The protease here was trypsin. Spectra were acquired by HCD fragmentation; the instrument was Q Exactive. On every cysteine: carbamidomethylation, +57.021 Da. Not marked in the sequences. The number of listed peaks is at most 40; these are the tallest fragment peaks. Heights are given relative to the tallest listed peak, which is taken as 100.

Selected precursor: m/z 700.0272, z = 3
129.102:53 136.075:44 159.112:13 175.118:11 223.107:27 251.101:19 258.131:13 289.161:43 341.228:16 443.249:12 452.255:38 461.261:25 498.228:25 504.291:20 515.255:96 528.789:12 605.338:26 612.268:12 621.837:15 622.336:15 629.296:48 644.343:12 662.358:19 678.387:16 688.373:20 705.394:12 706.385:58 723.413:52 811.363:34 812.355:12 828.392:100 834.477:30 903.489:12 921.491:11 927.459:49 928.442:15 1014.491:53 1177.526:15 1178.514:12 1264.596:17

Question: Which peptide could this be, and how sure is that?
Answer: RIAYTTKSYSVQANPEGGR (prob. 0.99)

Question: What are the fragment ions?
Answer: 136.075: imm. Y, 175.118: y1, 223.107: int. SY-CO, 251.101: int. SY, 258.131: y5++, 289.161: y3, 341.228: b3, 452.255: b8-H2O++, 461.261: b8++, 498.228: y5-NH3, 504.291: b4, 515.255: y5, 605.338: b5, 612.268: y6-NH3, 629.296: y6, 678.387: a6, 688.373: b6-H2O, 706.385: b6, 811.363: y8-NH3, 828.392: y8, 834.477: b7, 927.459: y9, 1014.491: y10, 1264.596: y12

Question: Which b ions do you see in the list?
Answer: b3, b4, b5, b6, b7 and b8.